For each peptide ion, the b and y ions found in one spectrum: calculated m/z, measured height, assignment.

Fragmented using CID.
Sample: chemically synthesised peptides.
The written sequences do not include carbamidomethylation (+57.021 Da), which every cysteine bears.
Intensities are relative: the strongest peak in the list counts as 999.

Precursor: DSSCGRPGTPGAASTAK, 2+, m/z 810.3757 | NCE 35
```text
752.862:999 "y16++"
702.378:260 "y8"
957.500:250 "y11"
918.373:220 "b9"
663.252:190 "b6"
1214.522:140 "b13"
1473.639:110 "b16"
1143.485:100 "b12"
1402.602:70 "b15"
548.304:60 "y6"
607.765:50 "b13++"
709.346:50 "y15++"
406.230:40 "y4"
585.815:40 "y13++"
665.830:40 "y14++"
1301.554:40 "b14"
319.198:30 "y3"
477.267:30 "y5"
701.804:30 "b15++"
737.323:30 "b16++"
803.426:30 "y9"
1072.448:30 "b11"
572.246:20 "b12++"
651.281:20 "b14++"
760.304:20 "b7"
817.326:20 "b8"
1170.623:20 "y13"
450.129:10 "b4"
```

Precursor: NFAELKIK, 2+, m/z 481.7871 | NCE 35
```text
424.766:999 "y7++"
703.377:709 "b6"
262.119:140 "b2"
701.456:100 "y6"
462.198:60 "b4"
816.461:60 "b7"
147.113:50 "y1"
575.282:50 "b5"
408.734:40 "b7++"
260.197:30 "y2"
388.292:30 "y3"
351.231:20 "y6++"
630.419:20 "y5"
848.524:20 "y7"
501.376:10 "y4"
```

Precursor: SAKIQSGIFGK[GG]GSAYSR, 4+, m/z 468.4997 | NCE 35
```text
543.770:999 "y9++"
459.249:430 "b13+++"
362.849:280 "y9+++"
571.641:280 "y15+++"
448.562:210 "y12+++"
672.367:190 "b7"
393.229:170 "b8++"
425.214:140 "y3"
640.305:120 "y6"
600.312:100 "y10++"
785.452:100 "b8"
566.293:90 "b16+++"
400.255:70 "b4"
496.251:70 "y4"
441.725:60 "y7++"
262.151:50 "y2"
336.687:50 "b7++"
430.238:50 "b12+++"
528.314:50 "b5"
628.823:50 "y11++"
595.320:40 "y16+++"
287.171:30 "b3"
308.177:30 "b6++"
411.231:30 "b11+++"
583.283:30 "y5"
616.343:30 "b11++"
644.854:30 "b12++"
688.370:30 "b13++"
159.076:20 "b2"
213.111:20 "y3++"
320.656:20 "y6++"
482.928:20 "b14+++"
528.943:20 "y14+++"
615.346:20 "b6"
723.889:20 "b14++"
419.551:10 "y11+++"
537.283:10 "b15+++"
```

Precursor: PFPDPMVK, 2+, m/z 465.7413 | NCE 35
```text
686.354:999 "y6"
245.128:360 "b2"
457.208:260 "b4"
474.274:210 "y4"
246.181:30 "y2"
417.215:20 "y7++"
784.370:20 "b7"
833.423:20 "y7"
685.301:10 "b6"
```

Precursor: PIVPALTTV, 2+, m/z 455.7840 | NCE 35
```text
591.386:999 "b6"
320.182:549 "y3"
601.356:470 "y6"
310.213:290 "b3"
692.434:190 "b7"
433.266:180 "y4"
793.482:140 "b8"
219.134:110 "y2"
211.144:90 "b2"
478.302:20 "b5"
407.265:10 "b4"
```

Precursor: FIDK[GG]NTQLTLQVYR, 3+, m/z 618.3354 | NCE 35
```text
565.309:999 "y4"
779.441:809 "y6"
796.923:789 "y12++"
678.393:589 "y5"
437.251:440 "y3"
338.182:380 "y2"
588.306:350 "b9++"
892.525:340 "y7"
758.412:320 "b12++"
644.848:290 "b10++"
261.160:230 "b2"
537.783:210 "b8++"
446.766:170 "y7++"
481.241:160 "b7++"
339.700:150 "y5++"
961.474:150 "b7"
708.878:130 "b11++"
561.319:120 "y9++"
739.410:120 "y11++"
390.224:110 "y6++"
732.367:110 "b5"
376.187:100 "b3"
833.415:90 "b6"
1074.558:80 "b8"
510.795:70 "y8++"
417.211:60 "b6++"
853.465:60 "y13++"
839.944:50 "b13++"
1175.605:40 "b9"
283.158:30 "y4++"
1020.584:30 "y8"
175.119:10 "y1"
1288.690:10 "b10"
```

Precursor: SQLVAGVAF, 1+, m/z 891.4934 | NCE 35
```text
655.377:999 "b7"
726.414:829 "b8"
556.309:120 "b6"
499.287:100 "b5"
464.250:90 "y5"
428.250:40 "b4"
563.319:40 "y6"
676.403:40 "y7"
329.182:20 "b3"
```

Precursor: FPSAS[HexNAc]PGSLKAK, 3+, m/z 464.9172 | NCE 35
```text
574.812:999 "y10++"
623.338:639 "y11++"
459.329:559 "y4"
245.128:220 "b2"
531.295:110 "y9++"
700.435:80 "y7"
350.721:60 "y7++"
403.198:50 "b4"
546.361:40 "y5"
218.150:30 "y2"
588.301:30 "b10++"
147.113:20 "y1"
332.160:20 "b3"
346.245:20 "y3"
603.382:20 "y6"
173.626:10 "y3++"
230.168:10 "y4++"
495.777:10 "y8++"
693.309:10 "b5"
1061.584:10 "y9"
```

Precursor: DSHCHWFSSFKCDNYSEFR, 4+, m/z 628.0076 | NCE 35
```text
770.330:999 "y12++"
843.865:589 "y13++"
538.262:390 "y4"
485.685:300 "b7++"
322.187:270 "y2"
412.151:240 "b6++"
723.968:190 "y16+++"
637.215:180 "b5"
726.814:170 "y11++"
565.554:140 "b13+++"
701.325:140 "y5"
904.849:110 "b14++"
609.764:100 "y9++"
529.201:90 "b8++"
603.568:90 "b14+++"
451.230:80 "y3"
545.717:80 "y8++"
572.717:70 "b9++"
683.298:70 "y10++"
815.368:70 "y6"
930.395:60 "y7"
936.904:60 "y14++"
646.251:50 "b10++"
1090.426:50 "y8"
527.212:40 "b12+++"
670.625:40 "y15+++"
847.827:40 "b13++"
340.125:30 "b3"
500.156:30 "b4"
686.933:30 "b16+++"
729.948:30 "b17+++"
823.294:30 "b6"
986.380:30 "b15++"
319.111:20 "b5++"
351.166:20 "y5++"
513.889:20 "y12+++"
657.923:20 "b15+++"
710.299:20 "b11++"
790.314:20 "b12++"
798.665:20 "y18+++"
970.362:20 "b7"
1029.896:20 "b16++"
324.126:10 "b7+++"
455.868:10 "y10+++"
473.868:10 "b11+++"
```

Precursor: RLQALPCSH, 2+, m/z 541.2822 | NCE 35
```text
582.372:999 "b5"
500.192:769 "y4"
926.488:579 "b8"
925.456:290 "y8"
839.456:280 "b7"
243.109:130 "y2"
156.077:120 "y1"
398.251:70 "b3"
463.747:70 "b8++"
469.288:70 "b4"
403.139:50 "y3"
613.276:40 "y5"
679.425:40 "b6"
684.313:40 "y6"
463.232:30 "y8++"
235.148:20 "b4++"
342.660:20 "y6++"
420.231:20 "b7++"
812.372:20 "y7"
270.192:10 "b2"
291.690:10 "b5++"
340.216:10 "b6++"
```

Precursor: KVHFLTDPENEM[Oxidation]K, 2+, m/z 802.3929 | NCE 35
```text
763.329:999 "y6"
841.457:923 "b7"
688.811:454 "y11++"
738.345:212 "y12++"
979.404:182 "y8"
1092.488:182 "y9"
1239.556:166 "y10"
729.340:136 "b12++"
625.382:106 "b5"
878.356:106 "y7"
726.430:91 "b6"
1310.638:91 "b11"
512.298:76 "b4"
1067.552:76 "b9"
294.148:45 "y2"
365.230:45 "b3"
537.234:45 "y4"
655.822:45 "b11++"
1376.615:45 "y11"
1181.595:30 "b10"
```

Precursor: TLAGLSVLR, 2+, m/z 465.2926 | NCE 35
```text
715.446:999 "y7"
215.139:380 "b2"
474.303:260 "y4"
456.282:240 "b5"
644.409:240 "y6"
286.176:100 "b3"
387.271:60 "y3"
587.388:60 "y5"
288.203:40 "y2"
343.198:30 "b4"
543.314:30 "b6"
175.119:20 "y1"
358.227:20 "y7++"
755.466:20 "b8"
414.769:10 "y8++"
```